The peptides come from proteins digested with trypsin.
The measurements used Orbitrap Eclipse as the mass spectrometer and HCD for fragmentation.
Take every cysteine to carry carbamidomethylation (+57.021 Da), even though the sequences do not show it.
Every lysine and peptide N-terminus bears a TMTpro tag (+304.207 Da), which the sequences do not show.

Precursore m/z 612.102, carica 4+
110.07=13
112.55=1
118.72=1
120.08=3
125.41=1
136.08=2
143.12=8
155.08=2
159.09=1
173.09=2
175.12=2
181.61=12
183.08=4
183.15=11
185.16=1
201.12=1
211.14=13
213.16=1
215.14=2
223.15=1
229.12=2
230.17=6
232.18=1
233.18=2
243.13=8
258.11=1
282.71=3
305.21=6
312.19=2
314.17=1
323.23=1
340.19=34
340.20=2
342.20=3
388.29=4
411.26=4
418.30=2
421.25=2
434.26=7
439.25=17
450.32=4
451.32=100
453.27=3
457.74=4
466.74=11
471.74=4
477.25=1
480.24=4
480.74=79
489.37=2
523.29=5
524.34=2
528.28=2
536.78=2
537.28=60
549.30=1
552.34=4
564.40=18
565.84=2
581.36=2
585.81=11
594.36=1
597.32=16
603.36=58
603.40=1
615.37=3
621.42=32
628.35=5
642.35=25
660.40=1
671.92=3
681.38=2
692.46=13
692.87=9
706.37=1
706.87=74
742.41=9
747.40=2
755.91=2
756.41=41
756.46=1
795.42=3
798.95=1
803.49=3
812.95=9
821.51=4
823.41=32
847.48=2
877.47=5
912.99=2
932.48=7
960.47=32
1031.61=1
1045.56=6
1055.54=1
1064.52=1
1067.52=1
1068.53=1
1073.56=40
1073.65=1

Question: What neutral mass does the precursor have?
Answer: 2444.379 Da, found by subtracting 1.00728 from the m/z and multiplying the difference by 4.

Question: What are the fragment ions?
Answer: 451.32 y1, 480.74 b5^2, 706.87 b9^2, 537.28 b6^2, 756.41 b10^2, 1073.56 b6, 340.19 internal PLE, 621.42 y3, 823.41 b4, 960.47 b5, 642.35 b8^2, 564.40 y2, 439.25 internal PLEV, 597.32 b2, 211.14 internal LP, 692.46 y4, 110.07 imm H, 183.15 internal LP-28, 585.81 b7^2, 812.95 b11^2, 243.13 internal LE, 434.26 b1, 932.48 a5, 1045.56 a6, 305.21 whole tag, 877.47 b12^2, 411.26 y5^2, 552.34 internal PLEVL, 821.51 y5, 471.74 b5-18^2, 282.71 y2^2, 453.27 internal LPLE, 803.49 y5-18, 795.42 a4, 342.20 internal LEV, 215.14 internal LE-28, 136.08 imm Y, 747.40 b10-18^2, 681.38 internal PLEVLE, 229.12 internal EV, 912.99 b13^2, 528.28 b6-18^2, 477.25 internal PEHL, 314.17 internal LEA, 213.16 internal VL, 258.11 internal EAG, 201.12 internal EV-28, 1055.54 b6-18, 185.16 internal VL-28

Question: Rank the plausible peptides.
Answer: EYPEHLPLEVLEAGIK
Conf.: almost certain, 99%